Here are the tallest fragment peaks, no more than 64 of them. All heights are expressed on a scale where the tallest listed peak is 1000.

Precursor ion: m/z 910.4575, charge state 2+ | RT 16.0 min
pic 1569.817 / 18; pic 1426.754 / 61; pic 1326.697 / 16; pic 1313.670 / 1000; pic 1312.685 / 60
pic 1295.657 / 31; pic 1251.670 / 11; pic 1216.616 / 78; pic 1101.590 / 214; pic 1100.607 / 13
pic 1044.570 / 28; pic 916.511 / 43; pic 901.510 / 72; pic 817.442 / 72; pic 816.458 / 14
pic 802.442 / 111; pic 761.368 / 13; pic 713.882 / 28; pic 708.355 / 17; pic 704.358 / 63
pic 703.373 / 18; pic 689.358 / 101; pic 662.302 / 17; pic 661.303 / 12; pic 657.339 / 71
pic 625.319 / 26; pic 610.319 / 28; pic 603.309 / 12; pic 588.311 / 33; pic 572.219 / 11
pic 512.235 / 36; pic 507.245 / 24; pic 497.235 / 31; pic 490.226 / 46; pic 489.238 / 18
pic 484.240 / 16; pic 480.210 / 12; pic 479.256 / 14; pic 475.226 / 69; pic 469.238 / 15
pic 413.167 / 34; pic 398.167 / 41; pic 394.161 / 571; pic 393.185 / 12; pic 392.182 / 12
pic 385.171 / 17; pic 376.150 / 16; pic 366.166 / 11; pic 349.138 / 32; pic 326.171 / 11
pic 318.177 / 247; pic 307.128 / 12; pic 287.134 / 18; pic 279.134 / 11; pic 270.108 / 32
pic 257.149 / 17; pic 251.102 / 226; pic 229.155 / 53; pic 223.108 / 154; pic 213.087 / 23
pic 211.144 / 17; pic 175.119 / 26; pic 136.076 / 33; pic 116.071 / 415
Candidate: SYE(+14.02)LPDGQVITIGDE(+14.02)R - 0.90
PTMs: methylation on E3 and methylation on E15 | Elemental formula: C79H126N20O29 | Mass error: +0.3 ppm | Backbone bonds with an ion: 13 of 15 | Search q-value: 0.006
Peaks accounted for: [(136.076, "imm. Y"), (175.119, "y1"), (211.144, "int. LP"), (213.087, "int. PD"), (223.108, "a2"), (229.155, "int. E(+14.02)L-CO"), (251.102, "b2"), (257.149, "int. E(+14.02)L"), (270.108, "int. PDG"), (279.134, "int. YE(+14.02)-CO"), (307.128, "int. YE(+14.02)"), (318.177, "y2"), (326.171, "int. LPD"), (366.166, "a3"), (376.150, "b3-H2O"), (394.161, "b3"), (398.167, "int. PDGQ"), (489.238, "b4-H2O"), (490.226, "y4"), (497.235, "int. PDGQV"), (507.245, "b4"), (603.309, "y5"), (610.319, "int. PDGQVI"), (657.339, "y12++"), (704.358, "y6"), (713.882, "y13++"), (817.442, "y7"), (916.511, "y8"), (1044.570, "y9"), (1101.590, "y10"), (1216.616, "y11"), (1295.657, "y12-H2O"), (1312.685, "b12-H2O"), (1313.670, "y12"), (1426.754, "y13"), (1569.817, "y14")]

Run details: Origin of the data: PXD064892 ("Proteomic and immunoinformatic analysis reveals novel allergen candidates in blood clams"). Enzymatic digestion was performed using trypsin. The measurements were made on Orbitrap Exploris 240.